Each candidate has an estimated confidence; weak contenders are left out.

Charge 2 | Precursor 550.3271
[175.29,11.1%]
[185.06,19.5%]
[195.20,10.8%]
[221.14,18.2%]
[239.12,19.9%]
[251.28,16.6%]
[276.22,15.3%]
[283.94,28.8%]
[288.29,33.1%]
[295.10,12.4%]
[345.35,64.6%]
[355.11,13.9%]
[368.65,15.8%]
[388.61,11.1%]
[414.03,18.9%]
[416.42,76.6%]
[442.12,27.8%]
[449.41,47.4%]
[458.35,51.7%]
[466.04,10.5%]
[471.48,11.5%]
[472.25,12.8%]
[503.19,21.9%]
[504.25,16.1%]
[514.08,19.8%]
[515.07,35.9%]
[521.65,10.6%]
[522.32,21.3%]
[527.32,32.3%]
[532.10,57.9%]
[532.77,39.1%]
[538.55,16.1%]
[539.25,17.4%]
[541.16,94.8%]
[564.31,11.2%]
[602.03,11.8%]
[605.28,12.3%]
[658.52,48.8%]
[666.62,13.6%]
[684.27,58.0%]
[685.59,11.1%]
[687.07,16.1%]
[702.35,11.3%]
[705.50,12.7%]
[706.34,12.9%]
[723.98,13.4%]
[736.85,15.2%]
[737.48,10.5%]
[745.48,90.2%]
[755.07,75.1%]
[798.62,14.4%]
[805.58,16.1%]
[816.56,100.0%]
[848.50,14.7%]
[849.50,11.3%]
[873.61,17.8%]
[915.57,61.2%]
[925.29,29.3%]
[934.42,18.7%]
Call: ALVASLEAGLR
Confidence in the match: firm
Molecular formula: C48H86N14O15
Calculated monoisotopic mass: 1098.6397 Da
Error: -0.1 ppm
Intensity explained: 49%
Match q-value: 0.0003
Neutral mass: 1098.640 Da
Marked peaks:
| m/z | ion |
|---|---|
| 175.29 | y1+ |
| 185.06 | b2+ |
| 288.29 | y2+ |
| 345.35 | y3+ |
| 355.11 | b4+ |
| 416.42 | y4+ |
| 442.12 | b5+ |
| 458.35 | y9++ |
| 515.07 | y10++ |
| 541.16 | parent-H2O++ |
| 658.52 | y6+ |
| 684.27 | b7+ |
| 737.48 | b8-H2O+ |
| 745.48 | y7+ |
| 816.56 | y8+ |
| 915.57 | y9+ |

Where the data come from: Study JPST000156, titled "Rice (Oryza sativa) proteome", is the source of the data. Organism: Oryza sativa. Sample conditions: material: undifferentiated cultured cells; extract: tryptic digest. The protease here was trypsin. Spectrometer: LTQ Orbitrap. The fragment scans are low resolution (about ±0.5 m/z).